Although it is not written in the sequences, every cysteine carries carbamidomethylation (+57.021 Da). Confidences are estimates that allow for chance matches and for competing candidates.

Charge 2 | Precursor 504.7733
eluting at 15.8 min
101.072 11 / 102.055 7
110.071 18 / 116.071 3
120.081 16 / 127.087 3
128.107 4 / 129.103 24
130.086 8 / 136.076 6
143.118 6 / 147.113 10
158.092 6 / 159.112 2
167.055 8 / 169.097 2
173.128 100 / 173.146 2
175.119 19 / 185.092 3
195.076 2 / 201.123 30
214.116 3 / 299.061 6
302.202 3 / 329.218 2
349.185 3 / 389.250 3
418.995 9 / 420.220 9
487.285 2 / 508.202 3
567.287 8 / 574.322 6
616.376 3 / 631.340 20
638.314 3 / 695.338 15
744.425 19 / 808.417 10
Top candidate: TVIGSGTM(ox)VK
Reliability: 90%
Modified residues: oxidation on M8
Calculated monoisotopic mass: 1007.5321 Da
Source protein: peptidylprolyl isomerase (PTTT1_LOCUS14884, A0A8J9S3Z4)
Organism: Phaeodactylum tricornutum
Neutral mass: 1007.532 Da
Assigned peaks:
  173.128 a2
  201.123 b2
  129.103 y1-H2O
  631.340 y7-CH4SO
  744.425 y8-CH4SO
  695.338 y7
  808.417 y8
  147.113 y1
  130.086 y1-NH3
  574.322 y6-CH4SO
  638.314 y6
  329.218 y3-CH4SO
  487.285 y5-CH4SO

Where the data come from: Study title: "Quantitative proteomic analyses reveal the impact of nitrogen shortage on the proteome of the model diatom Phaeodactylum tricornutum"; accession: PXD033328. The sample was taken from Phaeodactylum tricornutum. Conditions of this sample: strain: Pt1 CCMP2561; material: cells; time: 7 days. Proteins were digested with trypsin. Fragmentation by HCD; spectra measured on Q Exactive HF.